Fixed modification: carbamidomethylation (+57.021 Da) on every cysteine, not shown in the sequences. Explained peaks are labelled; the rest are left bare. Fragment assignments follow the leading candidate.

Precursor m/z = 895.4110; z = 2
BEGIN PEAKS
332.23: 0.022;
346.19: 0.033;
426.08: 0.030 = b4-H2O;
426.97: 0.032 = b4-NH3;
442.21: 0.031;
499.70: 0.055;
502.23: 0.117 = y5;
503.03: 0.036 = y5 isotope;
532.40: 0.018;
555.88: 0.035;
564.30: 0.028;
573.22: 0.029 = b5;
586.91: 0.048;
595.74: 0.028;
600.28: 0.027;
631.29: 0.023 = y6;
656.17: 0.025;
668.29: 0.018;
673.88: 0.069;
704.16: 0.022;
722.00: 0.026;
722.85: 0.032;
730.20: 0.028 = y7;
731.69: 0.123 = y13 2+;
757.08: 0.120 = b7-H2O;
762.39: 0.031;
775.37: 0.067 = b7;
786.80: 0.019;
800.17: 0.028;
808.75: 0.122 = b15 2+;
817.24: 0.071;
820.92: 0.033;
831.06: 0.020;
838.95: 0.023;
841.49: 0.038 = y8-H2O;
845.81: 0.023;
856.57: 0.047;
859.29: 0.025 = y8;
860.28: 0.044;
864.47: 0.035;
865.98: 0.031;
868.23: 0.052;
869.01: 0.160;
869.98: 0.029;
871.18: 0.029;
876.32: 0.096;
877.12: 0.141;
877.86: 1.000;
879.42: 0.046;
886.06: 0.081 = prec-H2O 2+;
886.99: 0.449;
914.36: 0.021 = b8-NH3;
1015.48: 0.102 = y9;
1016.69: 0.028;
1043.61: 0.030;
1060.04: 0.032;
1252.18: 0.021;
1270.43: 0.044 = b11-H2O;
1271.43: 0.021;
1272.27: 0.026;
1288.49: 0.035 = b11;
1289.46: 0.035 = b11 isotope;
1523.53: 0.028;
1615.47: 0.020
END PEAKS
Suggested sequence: QAEDESDREVEGGRGR
Estimated confidence: 99%
Chemical formula: C68H112N26O31; Calculated monoisotopic mass: 1788.7987 Da; Error: +4.9 ppm; Share of listed intensity explained: 26%; Source protein: Translation initiation factor IF-2 (infB, P0A706); Residues: 238-253; Species: Escherichia coli

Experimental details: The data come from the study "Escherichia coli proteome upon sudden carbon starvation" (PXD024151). The sample originates from Escherichia coli. Recorded for this sample: material: cells. The protease here was trypsin. The measurements used LTQ Orbitrap Elite as the mass spectrometer and CID for fragmentation. Fragments were measured at unit resolution, so match them within 0.5 m/z.